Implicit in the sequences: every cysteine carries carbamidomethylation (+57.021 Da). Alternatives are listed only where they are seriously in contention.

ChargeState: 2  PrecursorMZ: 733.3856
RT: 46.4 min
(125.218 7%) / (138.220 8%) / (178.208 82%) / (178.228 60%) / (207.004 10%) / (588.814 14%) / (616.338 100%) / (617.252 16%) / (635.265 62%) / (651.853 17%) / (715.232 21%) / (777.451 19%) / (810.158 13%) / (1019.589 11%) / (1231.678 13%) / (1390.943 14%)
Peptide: YAPDK(gg)TSTVLTR (very likely, 90%)
Modifications: a diglycine remnant of ubiquitin on K5
Molecular formula: C63H104N18O22
Precursor mass error: -0.4 ppm
Matched intensity: 34%
Bond coverage: 4 of 11
Peak identities:
(125.218 7%) = ? / (138.220 8%) = ? / (178.208 82%) = ? / (178.228 60%) = ? / (207.004 10%) = ? / (588.814 14%) = ? / (616.338 100%) = y10++ / (617.252 16%) = ? / (635.265 62%) = ? / (651.853 17%) = y11++ / (715.232 21%) = ? / (777.451 19%) = y7 / (810.158 13%) = ? / (1019.589 11%) = y8 / (1231.678 13%) = y10 / (1390.943 14%) = ?

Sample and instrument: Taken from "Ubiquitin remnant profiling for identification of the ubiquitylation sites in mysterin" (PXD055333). The sample was obtained from Homo sapiens. Proteolytic enzyme: trypsin. Spectra from Orbitrap Fusion Lumos, fragmentation method HCD.